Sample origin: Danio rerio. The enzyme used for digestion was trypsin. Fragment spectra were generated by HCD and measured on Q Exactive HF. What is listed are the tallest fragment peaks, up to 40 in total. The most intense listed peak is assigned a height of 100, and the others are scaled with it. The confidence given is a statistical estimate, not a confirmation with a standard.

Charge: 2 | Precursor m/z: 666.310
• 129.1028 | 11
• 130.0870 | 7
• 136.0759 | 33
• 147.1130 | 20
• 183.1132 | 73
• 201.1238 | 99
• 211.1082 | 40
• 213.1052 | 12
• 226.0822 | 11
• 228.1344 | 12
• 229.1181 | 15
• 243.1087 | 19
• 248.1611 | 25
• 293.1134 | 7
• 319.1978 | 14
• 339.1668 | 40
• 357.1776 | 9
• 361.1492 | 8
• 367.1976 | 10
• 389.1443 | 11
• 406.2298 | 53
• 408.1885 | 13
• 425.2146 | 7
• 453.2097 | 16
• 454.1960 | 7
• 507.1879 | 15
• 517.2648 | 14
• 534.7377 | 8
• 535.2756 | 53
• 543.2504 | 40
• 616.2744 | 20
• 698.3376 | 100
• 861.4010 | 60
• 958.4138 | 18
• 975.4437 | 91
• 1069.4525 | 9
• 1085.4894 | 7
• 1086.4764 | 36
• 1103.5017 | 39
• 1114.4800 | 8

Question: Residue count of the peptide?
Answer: It has 11 residues.

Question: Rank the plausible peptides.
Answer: EVQNYYESATK
Match probability: 0.99

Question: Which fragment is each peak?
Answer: 698.3376 [y6], 201.1238 [a2], 975.4437 [y8], 861.4010 [y7], 406.2298 [y4], 535.2756 [y5], 211.1082 [b2-18], 543.2504 [y9-18^2], 339.1668 [b3-18], 1103.5017 [y9], 1086.4764 [y9-17], 136.0759 [immonium Y], 248.1611 [y2], 147.1130 [y1], 616.2744 [b5-18], 243.1087 [QN internal], 958.4138 [y8-17], 453.2097 [b4-18], 229.1181 [b2], 517.2648 [y5-18], 319.1978 [y3], 228.1344 [VQ internal], 129.1028 [y1-18], 357.1776 [b3], 454.1960 [b4-17], 130.0870 [y1-17], 1085.4894 [y9-18], 293.1134 [YE internal]

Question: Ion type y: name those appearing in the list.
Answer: y1, y2, y3, y4, y5, y6, y7, y8 and y9.

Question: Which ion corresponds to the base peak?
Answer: The peak at m/z 698.3376 comes from y6, that is, the last 6 residues (YESATK), charge 1+.

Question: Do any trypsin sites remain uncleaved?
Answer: Zero.